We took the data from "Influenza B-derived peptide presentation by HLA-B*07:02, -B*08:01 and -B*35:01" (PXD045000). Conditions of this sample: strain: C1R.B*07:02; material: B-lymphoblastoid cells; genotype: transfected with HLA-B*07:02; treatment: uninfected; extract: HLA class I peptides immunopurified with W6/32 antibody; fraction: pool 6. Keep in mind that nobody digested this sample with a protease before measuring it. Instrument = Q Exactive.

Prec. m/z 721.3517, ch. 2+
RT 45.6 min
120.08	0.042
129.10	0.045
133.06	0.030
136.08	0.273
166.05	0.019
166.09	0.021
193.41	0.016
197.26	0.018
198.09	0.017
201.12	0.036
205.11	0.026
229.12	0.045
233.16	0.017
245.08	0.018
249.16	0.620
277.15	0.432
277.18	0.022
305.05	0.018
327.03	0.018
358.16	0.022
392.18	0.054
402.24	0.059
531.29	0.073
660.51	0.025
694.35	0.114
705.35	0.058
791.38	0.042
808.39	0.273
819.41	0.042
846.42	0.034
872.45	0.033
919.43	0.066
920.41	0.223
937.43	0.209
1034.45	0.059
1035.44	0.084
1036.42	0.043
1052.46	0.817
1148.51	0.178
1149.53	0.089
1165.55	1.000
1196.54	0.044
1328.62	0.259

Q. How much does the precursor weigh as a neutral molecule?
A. Mass (neutral) 1440.689 Da, computed as (m/z − 1.00728) × 2.

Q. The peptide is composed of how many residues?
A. 11 residues.

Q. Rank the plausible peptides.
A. IYLDENYERIN [firm, 99%]

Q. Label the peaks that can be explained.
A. y1+ at 133.06, immonium Y at 136.08, y2-NH3+ at 229.12, int(DE) at 245.08, a2+ at 249.16, b2+ at 277.15, int(LDE) at 358.16, int(YLD) at 392.18, y3+ at 402.24, y4+ at 531.29, y5+ at 694.35, y6+ at 808.39, y7-H2O+ at 919.43, y7-NH3+ at 920.41, y7+ at 937.43, y8-H2O+ at 1034.45, y8-NH3+ at 1035.44, y8+ at 1052.46, y9-NH3+ at 1148.51, y9+ at 1165.55, b9+ at 1196.54, y10+ at 1328.62

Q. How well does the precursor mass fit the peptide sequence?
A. Theoretical m/z 721.3515; mass error +0.2 ppm.

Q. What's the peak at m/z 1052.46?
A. The ion y8+ accounts for m/z 1052.46: the last 8 residues (DENYERIN), charge 1+.

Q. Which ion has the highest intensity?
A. m/z 1165.55, ion y9+, the last 9 residues (LDENYERIN), charge 1+.